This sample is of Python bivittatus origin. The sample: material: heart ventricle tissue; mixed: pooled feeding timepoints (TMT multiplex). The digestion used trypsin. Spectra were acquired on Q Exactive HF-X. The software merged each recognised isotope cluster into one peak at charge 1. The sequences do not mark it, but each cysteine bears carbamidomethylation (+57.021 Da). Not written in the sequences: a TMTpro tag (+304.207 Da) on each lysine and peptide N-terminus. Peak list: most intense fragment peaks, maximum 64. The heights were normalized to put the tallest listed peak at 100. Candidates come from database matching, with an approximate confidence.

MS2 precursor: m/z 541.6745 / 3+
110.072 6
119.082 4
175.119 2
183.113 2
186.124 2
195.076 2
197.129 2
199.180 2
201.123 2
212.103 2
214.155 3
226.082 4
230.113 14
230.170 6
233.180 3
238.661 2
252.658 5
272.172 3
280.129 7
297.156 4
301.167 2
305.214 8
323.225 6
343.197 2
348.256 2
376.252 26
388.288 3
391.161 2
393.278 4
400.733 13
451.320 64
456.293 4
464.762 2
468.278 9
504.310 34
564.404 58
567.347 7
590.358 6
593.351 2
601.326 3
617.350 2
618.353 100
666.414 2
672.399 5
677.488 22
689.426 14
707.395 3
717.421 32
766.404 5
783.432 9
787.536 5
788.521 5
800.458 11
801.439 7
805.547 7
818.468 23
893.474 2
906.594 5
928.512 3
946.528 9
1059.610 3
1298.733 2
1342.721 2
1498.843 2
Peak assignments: 451.320 is y1 | 564.404 is y2 | 677.488 is y3 | 805.547 is y4 | 906.594 is y5 | 376.252 is b1 | 504.310 is b2 | 618.353 is b3 | 717.421 is b4 | 818.468 is b5 | 946.528 is b6 | 1059.610 is b7 | 787.536 is y4-H2O | 788.521 is y4-NH3 | 601.326 is b3-NH3 | 800.458 is b5-H2O | 801.439 is b5-NH3 | 928.512 is b6-H2O | 348.256 is a1 | 590.358 is a3 | 689.426 is a4 | 183.113 is int(VT-H2O) | 201.123 is int(VT) | 212.103 is int(TQ-H2O) | 230.113 is int(TQ) | 343.197 is int(TQL) | 305.214 is cleaved tag
Candidate: AQNVTQLLK
Estimated confidence: firm, 99%
Mods: only the fixed ones; Molecular formula: C60[13C]14H129N15[15N]4O20; Cleavages seen: 8 of 8; Measured neutral mass: 1622.002 Da; Residues the ladder does not order: none